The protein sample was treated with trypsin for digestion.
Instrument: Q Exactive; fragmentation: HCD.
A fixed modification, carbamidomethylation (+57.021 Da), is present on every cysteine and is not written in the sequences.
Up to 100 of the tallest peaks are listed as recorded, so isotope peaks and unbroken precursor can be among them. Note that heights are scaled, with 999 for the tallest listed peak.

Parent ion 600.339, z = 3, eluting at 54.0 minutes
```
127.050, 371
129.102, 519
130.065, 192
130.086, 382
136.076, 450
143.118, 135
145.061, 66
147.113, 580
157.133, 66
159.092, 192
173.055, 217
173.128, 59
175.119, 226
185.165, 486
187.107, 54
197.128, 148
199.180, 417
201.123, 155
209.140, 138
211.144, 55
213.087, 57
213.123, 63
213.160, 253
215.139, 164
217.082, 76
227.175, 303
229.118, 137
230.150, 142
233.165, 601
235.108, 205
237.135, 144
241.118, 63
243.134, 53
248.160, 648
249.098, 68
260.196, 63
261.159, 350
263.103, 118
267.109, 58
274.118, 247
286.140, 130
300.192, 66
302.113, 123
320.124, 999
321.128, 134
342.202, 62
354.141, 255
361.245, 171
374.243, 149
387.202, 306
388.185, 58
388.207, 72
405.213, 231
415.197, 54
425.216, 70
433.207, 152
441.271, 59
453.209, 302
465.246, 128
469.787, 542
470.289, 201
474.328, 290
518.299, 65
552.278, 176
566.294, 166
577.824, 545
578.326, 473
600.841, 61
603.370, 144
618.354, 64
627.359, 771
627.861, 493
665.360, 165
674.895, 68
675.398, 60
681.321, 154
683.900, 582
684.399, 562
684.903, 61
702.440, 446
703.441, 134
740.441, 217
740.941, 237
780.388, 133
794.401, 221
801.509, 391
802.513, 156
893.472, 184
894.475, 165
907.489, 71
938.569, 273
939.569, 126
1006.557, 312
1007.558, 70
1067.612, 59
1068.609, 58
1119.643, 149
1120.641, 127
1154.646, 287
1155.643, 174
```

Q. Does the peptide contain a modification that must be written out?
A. Nope.

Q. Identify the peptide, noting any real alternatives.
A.
1) GDFLLVSEHVVELLTK (0.99)

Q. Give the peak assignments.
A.
b3	320.12
y11(2+)	627.36
y2	248.16
int(FL-CO)	233.17
y12(2+)	683.90
y1	147.11
y12(2+) isotope	684.40
y10(2+)	577.82
y8(2+)	469.79
y1-H2O	129.10
y11(2+) isotope	627.86
int(LV-CO)	185.17
y10(2+) isotope	578.33
y6	702.44
int(LL-CO)	199.18
y7	801.51
y1-NH3	130.09
int(FL)	261.16
int(LL)	227.18
int(VSEH)	453.21
y4	474.33
y10	1154.65
y8	938.57
int(SEH)	354.14
int(LV)	213.16
y13(2+) isotope	740.94
a4	405.21
y13(2+)	740.44
b2	173.06
int(DF-CO)	235.11
y8(2+) isotope	470.29
y10 isotope	1155.64
y3	361.25
int(LT)	215.14
y7 isotope	802.51
int(VE-CO)	201.12
b4	433.21
int(FLL)	374.24
int(LT-H2O)	197.13
int(HV)	237.14
y5	603.37
y2-H2O	230.15
int(HV-CO)	209.14
int(VE)	229.12
b3 isotope	321.13
y6 isotope	703.44
int(EHVV)	465.25
y8 isotope	939.57
b3-H2O	302.11
int(DF)	263.10
int(SE)	217.08
y12-H2O(2+)	674.90
int(EH-H2O)	249.10
a2	145.06
int(LVS)	300.19
y11-H2O(2+)	618.35
int(VEL)	342.20
y12(2+) 2nd isotope	684.90
y12-H2O(2+) isotope	675.40
int(VVEL)	441.27
y9	1067.61
int(EH)	267.11
y9 isotope	1068.61
int(VS)	187.11
b4-H2O	415.20
int(EL)	243.13